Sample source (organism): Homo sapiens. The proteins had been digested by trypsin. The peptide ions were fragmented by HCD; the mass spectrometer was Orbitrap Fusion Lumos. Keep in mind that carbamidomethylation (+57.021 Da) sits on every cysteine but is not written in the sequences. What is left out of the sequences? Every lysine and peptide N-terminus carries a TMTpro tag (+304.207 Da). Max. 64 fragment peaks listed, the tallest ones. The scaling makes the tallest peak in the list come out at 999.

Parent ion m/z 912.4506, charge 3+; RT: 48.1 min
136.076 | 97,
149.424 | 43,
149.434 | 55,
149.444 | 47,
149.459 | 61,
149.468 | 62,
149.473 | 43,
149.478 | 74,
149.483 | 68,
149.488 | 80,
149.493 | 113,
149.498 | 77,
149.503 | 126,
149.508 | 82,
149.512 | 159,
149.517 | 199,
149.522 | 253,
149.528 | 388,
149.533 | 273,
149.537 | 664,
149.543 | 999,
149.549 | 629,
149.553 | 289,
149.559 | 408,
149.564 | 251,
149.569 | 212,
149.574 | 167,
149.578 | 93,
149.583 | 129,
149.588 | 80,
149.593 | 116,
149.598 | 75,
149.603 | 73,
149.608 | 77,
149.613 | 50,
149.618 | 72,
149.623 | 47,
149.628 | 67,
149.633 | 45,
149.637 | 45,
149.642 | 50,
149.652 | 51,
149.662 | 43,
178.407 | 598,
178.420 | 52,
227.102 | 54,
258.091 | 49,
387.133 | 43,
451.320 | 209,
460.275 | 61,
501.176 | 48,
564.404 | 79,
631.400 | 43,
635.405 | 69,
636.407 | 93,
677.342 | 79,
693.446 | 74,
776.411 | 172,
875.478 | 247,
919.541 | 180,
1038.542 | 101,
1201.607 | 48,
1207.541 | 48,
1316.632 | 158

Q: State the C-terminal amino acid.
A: K = lysine.

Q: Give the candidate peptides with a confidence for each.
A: QDEVVYYDPCENPEELK [0.99]

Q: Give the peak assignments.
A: y1 +K (451.320) | y2 +L (564.404) | y3 +E (693.446) | y5 +PE (919.541) | y5^2+ (460.275) | b3 +QDE (677.342) | b4 +V (776.411) | b5 +V (875.478) | b6 +Y (1038.542) | b7 +Y (1201.607) | b8 +D (1316.632) | imm. Y (136.076)